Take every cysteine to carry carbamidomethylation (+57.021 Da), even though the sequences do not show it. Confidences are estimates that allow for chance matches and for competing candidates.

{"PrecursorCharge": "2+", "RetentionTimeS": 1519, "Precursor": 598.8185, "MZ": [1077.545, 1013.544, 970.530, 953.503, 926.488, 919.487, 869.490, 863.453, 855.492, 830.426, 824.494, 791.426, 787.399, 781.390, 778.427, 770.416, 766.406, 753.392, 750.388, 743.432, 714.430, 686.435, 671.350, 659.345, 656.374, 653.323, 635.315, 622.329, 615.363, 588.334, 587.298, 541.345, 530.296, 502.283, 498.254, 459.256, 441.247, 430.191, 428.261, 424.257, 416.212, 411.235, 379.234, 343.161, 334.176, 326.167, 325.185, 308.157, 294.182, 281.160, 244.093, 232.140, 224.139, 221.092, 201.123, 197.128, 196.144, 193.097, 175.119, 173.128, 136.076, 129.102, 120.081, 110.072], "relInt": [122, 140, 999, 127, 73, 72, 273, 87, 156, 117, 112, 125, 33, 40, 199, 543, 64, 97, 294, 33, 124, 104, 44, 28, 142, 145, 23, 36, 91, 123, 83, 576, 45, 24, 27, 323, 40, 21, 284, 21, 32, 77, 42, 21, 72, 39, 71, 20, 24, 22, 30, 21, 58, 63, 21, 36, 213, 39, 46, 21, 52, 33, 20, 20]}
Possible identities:
#1 GYLLYGAPGTGK - strong
Chemical formula: C56H85N13O16 | Error: -1.1 ppm | Cleavages seen: 5 of 11 | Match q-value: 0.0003 | Protein: BCS1 N-terminal domain-containing protein (PPAR00522_LOCUS8688, A0A7S0YIH0) | Location: 263-274 | Precursor neutral mass: 1195.622 Da
What each peak is:
mz,ion
129.102,y1-H2O
136.076,Y immonium
193.097,a2
221.092,b2
334.176,b3
441.247,y5-H2O
459.256,y5
530.296,y6
750.388,y8
863.453,y9

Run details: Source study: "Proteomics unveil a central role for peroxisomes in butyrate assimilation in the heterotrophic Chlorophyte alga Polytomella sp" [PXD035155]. The sample was sourced from Polytomella sp. SAG 198.80. Recorded for this sample: strain: SAG 198.80; material: cells; medium: HBP medium with butyrate (1 gC/L); time: exponential growth phase. Protein digestion was performed with trypsin. Spectra were acquired on Q Exactive HF.